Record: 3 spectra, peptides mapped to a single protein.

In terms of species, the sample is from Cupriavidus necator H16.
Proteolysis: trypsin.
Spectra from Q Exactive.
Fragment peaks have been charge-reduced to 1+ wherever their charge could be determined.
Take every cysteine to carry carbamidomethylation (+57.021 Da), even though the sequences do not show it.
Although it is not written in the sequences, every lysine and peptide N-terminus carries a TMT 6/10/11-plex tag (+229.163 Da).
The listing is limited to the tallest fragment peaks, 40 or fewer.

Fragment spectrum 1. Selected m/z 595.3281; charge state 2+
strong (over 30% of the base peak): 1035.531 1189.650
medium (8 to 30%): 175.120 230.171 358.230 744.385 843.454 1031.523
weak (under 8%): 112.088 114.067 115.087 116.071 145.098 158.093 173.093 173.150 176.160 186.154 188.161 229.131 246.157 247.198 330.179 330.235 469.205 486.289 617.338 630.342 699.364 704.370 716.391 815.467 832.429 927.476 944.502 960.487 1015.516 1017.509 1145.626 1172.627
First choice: QQSGNVTAR [high]
Peak identities: y1 = 175.120, y2 = 246.157, y6 = 617.338, y7 = 704.370, y8 = 832.429, b1 = 358.230, b2 = 486.289, b4 = 630.342, b5 = 744.385, b6 = 843.454, b7 = 944.502, y1-NH3 = 158.093, y2-NH3 = 229.131, y3-NH3 = 330.179, b7-NH3 = 927.476, a1 = 330.235, a5 = 716.391, p = 1189.650, Imm-R-NH3 = 112.088, tag ion = 230.171

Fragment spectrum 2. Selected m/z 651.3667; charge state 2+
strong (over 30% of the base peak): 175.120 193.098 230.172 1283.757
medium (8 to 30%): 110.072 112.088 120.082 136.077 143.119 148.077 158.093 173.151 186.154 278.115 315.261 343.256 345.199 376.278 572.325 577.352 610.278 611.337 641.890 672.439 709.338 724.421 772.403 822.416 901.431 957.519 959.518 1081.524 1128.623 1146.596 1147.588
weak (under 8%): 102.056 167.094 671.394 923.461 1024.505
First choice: DVQAEEILR [high]
Peak identities: y1 = 175.120, y8 = 957.519, b1 = 345.199, b3 = 572.325, b5 = 772.403, b6 = 901.431, y1-NH3 = 158.093, Imm-E = 102.056, Imm-R-NH3 = 112.088, tag ion = 230.172

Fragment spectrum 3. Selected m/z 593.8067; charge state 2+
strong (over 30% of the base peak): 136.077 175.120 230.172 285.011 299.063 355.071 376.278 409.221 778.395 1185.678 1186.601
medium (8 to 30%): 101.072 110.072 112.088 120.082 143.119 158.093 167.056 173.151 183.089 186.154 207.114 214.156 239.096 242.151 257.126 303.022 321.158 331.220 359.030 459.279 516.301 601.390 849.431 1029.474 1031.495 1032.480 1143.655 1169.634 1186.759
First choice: TQGFDAYR [high]
Peak identities: y1 = 175.120, y3 = 409.221, b1 = 331.220, b2 = 459.279, b3 = 516.301, b5 = 778.395, b6 = 849.431, y1-NH3 = 158.093, y2-NH3 = 321.158, Imm-Q = 101.072, Imm-R-NH3 = 112.088, Imm-F = 120.082, Imm-Y = 136.077, tag ion = 230.172

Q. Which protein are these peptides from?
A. Pilus assembly protein FimV (fimV, Q0K8H2).

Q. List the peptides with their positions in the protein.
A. TQGFDAYR (306-313), QQSGNVTAR (332-340), DVQAEEILR (644-652).

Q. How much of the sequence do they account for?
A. 26 of 951 residues, which is 3%.